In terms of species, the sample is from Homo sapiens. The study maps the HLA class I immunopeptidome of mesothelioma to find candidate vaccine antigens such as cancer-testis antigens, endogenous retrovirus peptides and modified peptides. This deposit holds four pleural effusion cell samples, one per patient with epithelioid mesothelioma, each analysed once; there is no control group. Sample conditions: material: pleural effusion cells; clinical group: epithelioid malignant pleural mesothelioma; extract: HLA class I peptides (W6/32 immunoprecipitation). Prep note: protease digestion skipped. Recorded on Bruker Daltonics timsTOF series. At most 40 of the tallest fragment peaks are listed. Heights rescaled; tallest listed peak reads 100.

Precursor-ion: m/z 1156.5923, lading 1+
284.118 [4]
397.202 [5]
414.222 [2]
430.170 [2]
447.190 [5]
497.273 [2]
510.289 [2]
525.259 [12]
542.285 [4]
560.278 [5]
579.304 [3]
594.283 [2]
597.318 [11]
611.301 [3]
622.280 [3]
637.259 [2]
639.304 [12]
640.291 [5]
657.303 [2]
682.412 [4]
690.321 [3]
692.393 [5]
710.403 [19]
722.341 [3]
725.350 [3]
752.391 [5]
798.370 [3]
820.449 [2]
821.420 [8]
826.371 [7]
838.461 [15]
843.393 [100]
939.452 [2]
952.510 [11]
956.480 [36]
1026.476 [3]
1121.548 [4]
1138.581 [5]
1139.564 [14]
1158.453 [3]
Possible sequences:
* TVLPGEIQNW (prob. 0.99)
Modifications: none; Calculated monoisotopic mass: 1155.5924 Da; Precursor error: -6.4 ppm; Matched intensity: 81%; From protein: Zinc finger and SCAN domain-containing protein 29 (ZSCAN29, Q8IWY8); Order not fixed by the main ion series: T1-V2, P4-E6
Peak annotations: 843.393 [y7], 956.480 [y8], 710.403 [b7], 838.461 [b8], 1139.564 [precursor-NH3], 639.304 [int PGEIQN], 525.259 [int PGEIQ], 597.318 [b6], 952.510 [b9], 826.371 [y7-NH3], 1138.581 [precursor-H2O], 447.190 [y3], 397.202 [int LPGE], 560.278 [y4], 692.393 [b7-H2O], 682.412 [a7], 284.118 [int PGE], 579.304 [b6-H2O], 820.449 [b8-H2O], 939.452 [y8-NH3]